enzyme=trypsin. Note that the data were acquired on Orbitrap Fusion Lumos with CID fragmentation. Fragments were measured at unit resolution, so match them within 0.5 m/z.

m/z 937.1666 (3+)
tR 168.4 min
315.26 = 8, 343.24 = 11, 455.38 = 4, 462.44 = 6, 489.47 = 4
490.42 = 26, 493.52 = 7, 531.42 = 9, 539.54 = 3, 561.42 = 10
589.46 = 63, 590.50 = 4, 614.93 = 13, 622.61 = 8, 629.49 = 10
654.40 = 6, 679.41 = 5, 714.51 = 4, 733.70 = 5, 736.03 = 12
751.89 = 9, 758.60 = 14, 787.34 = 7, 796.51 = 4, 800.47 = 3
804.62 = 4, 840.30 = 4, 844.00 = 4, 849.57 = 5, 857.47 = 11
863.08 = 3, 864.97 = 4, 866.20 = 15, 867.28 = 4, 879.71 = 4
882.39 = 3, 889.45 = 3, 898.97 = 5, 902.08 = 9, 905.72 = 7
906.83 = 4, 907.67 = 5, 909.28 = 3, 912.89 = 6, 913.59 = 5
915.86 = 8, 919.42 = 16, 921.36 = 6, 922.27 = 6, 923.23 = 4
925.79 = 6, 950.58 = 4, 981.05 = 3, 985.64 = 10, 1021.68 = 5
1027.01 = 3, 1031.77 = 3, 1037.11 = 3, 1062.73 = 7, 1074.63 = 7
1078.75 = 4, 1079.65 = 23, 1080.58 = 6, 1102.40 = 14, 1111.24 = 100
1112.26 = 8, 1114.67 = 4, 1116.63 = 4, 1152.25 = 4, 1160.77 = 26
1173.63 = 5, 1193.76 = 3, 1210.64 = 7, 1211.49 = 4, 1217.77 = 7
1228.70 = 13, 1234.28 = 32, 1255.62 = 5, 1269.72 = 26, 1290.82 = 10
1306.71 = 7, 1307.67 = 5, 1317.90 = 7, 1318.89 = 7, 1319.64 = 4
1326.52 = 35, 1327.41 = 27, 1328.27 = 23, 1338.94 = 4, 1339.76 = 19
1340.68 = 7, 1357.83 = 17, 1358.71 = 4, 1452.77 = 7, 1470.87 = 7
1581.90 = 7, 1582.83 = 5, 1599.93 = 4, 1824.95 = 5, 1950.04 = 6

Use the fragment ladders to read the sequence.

For the precursor at m/z 937.1666 in charge state 3+, the neutral mass is 2808.478 Da.

With water plus a proton (19.018) as the starting point, the y ladder from the C-terminus reads:
y? 629.49: +610.47 = a gap of unknown composition
y? 758.60: +129.11 = E
y? 985.64: +227.04 = possibly A + R, or L/I + N, or Q + V
y? 1114.67: +129.03 = E
y? 1228.70: +114.03 = N
y? 1357.83: +129.13 = E
y? 1470.87: +113.04 = L/I
y? 1599.93: +129.06 = E
What remains between the final y ion and the whole peptide (MH+)? 1209.56 = a gap of unknown composition

b series, N-terminal residue first, counted from a proton (1.007):
b1 343.24: +342.23 = L/I with the terminal +229.16
b2 490.42: +147.18 = F
b3 589.46: +99.04 = V
b5 849.57: +260.11 = possibly E + M, or F + L/I, or L/I + M(+15.99), or P + Y
b6 950.58: +101.01 = T
b7 1079.65: +129.07 = E
b9 1339.76: +260.11 = possibly E + M, or F + L/I, or L/I + M(+15.99), or P + Y
b10 1452.77: +113.01 = L/I
b11 1581.90: +129.13 = E
b13 1824.95: +243.05 = possibly D + Q, or E + N, or G + W, or R + S

b 1079.65 plus y 1599.93 differs from the neutral mass plus two protons by 130.91 = M

Together the steps give [TMT6plex]-LFV[260.11 Da]TEMELENE[227.04 Da]E[610.47 Da], with each open stretch written as its mass. I and L are not distinguished.

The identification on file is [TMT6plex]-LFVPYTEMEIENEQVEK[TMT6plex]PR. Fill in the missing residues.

PY weighs 260.116, for the gap of 260.11.
QV weighs 227.127, for the gap of 227.04.
K[TMT6plex]PR weighs 610.412, for the gap of 610.47.
Total: 2808.477 Da calculated, 2808.478 Da from the precursor.

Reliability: 99%
Fragment annotation: y3++ or a1 315.26, b1 343.24, a2 462.44, b2 490.42, a3 561.42, b3 589.46, b3 M+1 590.50, y8++ or y13-H2O+++ 614.93, y3 629.49, y9++ 679.41, y10++ 736.03, y4 758.60, y11++ 800.47, b5 849.57, y12++ 866.20, b6 950.58, y14++ 981.05, y6 985.64, y15++ 1062.73, b7 1079.65, b7 M+1 1080.58, y16++ 1111.24, y7 1114.67, y17++ 1160.77, y8 1228.70, y18++ 1234.28, b17++ 1269.72, b9 1339.76, b9 M+1 1340.68, y9 1357.83, y9 M+1 1358.71, b10 1452.77, y10 1470.87, b11 1581.90, b11 M+1 1582.83, y11 1599.93, b13 1824.95